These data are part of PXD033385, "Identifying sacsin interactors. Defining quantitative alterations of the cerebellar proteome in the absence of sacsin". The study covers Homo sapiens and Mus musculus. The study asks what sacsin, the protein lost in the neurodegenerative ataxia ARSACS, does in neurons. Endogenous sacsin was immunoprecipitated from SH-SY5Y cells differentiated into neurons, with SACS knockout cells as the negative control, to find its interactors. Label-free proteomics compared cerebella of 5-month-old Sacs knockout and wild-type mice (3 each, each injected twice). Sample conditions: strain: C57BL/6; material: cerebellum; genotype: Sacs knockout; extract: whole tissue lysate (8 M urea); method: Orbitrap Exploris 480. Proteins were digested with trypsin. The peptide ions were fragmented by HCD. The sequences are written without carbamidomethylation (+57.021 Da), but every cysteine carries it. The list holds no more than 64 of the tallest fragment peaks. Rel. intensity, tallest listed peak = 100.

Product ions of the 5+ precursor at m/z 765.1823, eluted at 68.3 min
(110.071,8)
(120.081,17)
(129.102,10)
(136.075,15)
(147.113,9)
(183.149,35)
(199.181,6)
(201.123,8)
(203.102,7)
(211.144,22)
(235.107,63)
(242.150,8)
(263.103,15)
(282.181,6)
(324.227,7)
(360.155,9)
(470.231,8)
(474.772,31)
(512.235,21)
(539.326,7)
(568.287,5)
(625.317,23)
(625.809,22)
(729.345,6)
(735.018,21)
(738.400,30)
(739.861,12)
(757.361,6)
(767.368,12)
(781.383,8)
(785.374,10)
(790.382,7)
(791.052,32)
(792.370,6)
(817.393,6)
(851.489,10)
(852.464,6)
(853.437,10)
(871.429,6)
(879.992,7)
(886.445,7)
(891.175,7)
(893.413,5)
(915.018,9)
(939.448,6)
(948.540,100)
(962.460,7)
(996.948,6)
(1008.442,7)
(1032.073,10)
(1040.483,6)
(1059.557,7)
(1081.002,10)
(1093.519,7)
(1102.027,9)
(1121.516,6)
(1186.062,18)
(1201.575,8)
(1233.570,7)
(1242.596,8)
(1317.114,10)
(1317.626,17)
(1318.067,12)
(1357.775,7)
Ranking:
#1 DFPIANGDRQSPVDIDTATAQHDPALQPLLISYDK, probability 90%
PTMs: none; Mass error: -4.1 ppm; Matched intensity: 58%; Cleavages seen: 11 of 34; Order taken from the database: D1-F2, I4-S11, P12-D23, P24-A25, L26-Q27, S32-D34
Assignments: 110.071 [imm H]; 120.081 [imm F]; 129.102 [y1-H2O]; 136.075 [imm Y]; 147.113 [y1]; 183.149 [int(PI-CO)]; 201.123 [int(IS)]; 211.144 [int(PI)]; 235.107 [a2]; 242.150 [int(LQ)]; 263.103 [b2]; 282.181 [int(PIA)]; 324.227 [int(PLL)]; 360.155 [b3]; 474.772 [y8^2+]; 512.235 [y4]; 625.317 [y5]; 738.400 [y6]; 851.489 [y7]; 948.540 [y8]; 1059.557 [y9-NH3]; 1201.575 [b11]; 1317.114 [b25^2+]; 1317.626 [b25^2+ isotope]; 1357.775 [y12]